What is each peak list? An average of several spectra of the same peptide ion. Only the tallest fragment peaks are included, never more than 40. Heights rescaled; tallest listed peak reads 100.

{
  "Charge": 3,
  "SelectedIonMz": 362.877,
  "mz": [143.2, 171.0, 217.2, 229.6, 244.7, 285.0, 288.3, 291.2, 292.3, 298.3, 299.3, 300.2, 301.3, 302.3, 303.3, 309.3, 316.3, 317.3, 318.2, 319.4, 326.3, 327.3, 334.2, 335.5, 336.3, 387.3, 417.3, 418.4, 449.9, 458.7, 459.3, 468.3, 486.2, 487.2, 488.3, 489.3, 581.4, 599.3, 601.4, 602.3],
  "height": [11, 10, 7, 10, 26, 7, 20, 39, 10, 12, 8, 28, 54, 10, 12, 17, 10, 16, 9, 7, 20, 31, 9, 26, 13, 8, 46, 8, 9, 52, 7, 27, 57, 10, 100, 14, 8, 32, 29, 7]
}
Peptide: GIDTVLAELR (prob. 0.99)
Molecular formula: C47H83N13O16
Calculated mass: 1085.6081 Da
Backbone bonds with an ion: 6 of 9
Source protein: Large ribosomal subunit protein bL28 (rpmB, P0A7M2)
Order not fixed by the main ion series: G1-I2, D3-T4, L9-R10
Peak annotations:
- 143.2: a2
- 244.7: y4 2+
- 288.3: y2
- 291.2: b6-H2O 2+
- 300.2: b6 2+
- 301.3: y5 2+
- 387.3: b4
- 417.3: y3
- 418.4: y3 iso1
- 458.7: y8 2+
- 468.3: b5-H2O
- 486.2: b5
- 487.2: b5 iso1
- 488.3: y4
- 489.3: y4 iso1
- 581.4: b6-H2O
- 599.3: b6
- 601.4: y5
- 602.3: y5 iso1

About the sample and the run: The sample analysed here came from Escherichia coli. Peptides were fragmented with CID. Low-resolution MS/MS; allow 0.5 m/z on fragment masses.